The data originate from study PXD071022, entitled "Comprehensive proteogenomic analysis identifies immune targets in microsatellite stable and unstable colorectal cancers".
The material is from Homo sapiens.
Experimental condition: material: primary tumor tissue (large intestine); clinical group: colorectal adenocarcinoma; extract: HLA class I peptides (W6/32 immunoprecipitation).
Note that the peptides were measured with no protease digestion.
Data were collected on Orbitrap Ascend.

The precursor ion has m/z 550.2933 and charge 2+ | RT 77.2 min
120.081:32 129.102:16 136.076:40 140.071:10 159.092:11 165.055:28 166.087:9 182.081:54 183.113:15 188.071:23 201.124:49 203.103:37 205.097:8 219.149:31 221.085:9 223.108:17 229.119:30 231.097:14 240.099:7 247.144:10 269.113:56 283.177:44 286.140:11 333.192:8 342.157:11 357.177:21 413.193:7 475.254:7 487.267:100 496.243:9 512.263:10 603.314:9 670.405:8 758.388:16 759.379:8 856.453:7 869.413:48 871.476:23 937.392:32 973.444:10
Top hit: EVIDGVPGKW - confident
Calculated mass: 1098.5710 Da
Error: +1.0 ppm
Matched intensity: 34%
Bonds covered: 5 of 9
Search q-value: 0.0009
From protein: Myomesin-1 (MYOM1, P52179)
Taxon: Homo sapiens
Annotated peaks: 205.097 is y1, 333.192 is y2, 487.267 is y4, 758.388 is y7, 871.476 is y8, 229.119 is b2, 496.243 is b5-H2O, 201.124 is a2, 283.177 is internal-PGK, 286.140 is internal-IDG, 159.092 is imm W